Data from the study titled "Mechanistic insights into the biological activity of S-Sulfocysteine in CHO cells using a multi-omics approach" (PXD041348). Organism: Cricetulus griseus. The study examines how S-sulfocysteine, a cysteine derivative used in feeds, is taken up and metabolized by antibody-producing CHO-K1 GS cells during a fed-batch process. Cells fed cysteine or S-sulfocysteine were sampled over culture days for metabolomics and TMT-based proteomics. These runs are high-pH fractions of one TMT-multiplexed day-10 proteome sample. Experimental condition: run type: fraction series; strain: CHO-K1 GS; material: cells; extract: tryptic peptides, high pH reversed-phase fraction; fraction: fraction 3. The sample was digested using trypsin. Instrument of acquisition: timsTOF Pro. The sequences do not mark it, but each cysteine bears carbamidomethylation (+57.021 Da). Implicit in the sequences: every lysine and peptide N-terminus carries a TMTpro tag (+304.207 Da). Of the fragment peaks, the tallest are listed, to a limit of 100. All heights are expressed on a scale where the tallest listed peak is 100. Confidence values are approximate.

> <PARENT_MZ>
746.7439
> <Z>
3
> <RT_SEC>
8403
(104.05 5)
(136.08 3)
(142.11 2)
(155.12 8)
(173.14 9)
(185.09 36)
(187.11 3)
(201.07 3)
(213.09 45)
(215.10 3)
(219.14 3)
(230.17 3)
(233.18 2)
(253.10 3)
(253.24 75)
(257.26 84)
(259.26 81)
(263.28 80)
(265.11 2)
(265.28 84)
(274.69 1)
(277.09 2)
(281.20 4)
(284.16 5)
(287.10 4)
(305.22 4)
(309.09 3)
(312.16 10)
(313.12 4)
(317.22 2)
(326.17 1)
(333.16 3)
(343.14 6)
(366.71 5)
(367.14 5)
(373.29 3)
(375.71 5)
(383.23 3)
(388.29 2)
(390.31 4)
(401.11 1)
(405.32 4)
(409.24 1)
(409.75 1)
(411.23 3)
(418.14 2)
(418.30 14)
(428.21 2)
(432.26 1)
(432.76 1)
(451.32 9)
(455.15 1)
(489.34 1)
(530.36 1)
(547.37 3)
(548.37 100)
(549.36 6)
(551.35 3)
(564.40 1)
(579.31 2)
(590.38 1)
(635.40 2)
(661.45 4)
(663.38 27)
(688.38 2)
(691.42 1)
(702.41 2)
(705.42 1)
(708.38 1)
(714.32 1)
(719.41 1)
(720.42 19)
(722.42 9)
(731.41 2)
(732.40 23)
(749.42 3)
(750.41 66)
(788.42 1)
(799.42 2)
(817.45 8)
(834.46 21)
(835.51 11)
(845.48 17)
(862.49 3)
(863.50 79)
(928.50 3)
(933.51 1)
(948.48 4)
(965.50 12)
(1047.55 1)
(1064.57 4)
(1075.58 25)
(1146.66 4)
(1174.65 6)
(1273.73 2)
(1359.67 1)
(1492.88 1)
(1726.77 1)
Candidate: IMNSLPDVVMNGDPK
Estimated confidence: 99%
Formula: C85[13C]14H166N20[15N]4O29S2; Mass error: +2.4 ppm; Backbone bonds with an ion: 11 of 14; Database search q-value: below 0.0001
Fragment assignments:
104.05 Imm-M
274.69 y2++
287.10 internal-NGD
305.22 tag ion
312.16 internal-PDV
390.31 a1
411.23 internal-PDVV
418.14 internal-MNGD
418.30 b1
451.32 y1
530.36 y2-H2O
548.37 y2
663.38 b3
702.41 y4-H2O
720.42 y4
722.42 a4
732.40 b4-H2O
750.41 b4
788.42 y12++
834.46 y5
835.51 a5
845.48 b5-H2O
863.50 b5
948.48 y6-NH3
965.50 y6
1047.55 y7-NH3
1064.57 y7
1075.58 b7
1146.66 a8
1174.65 b8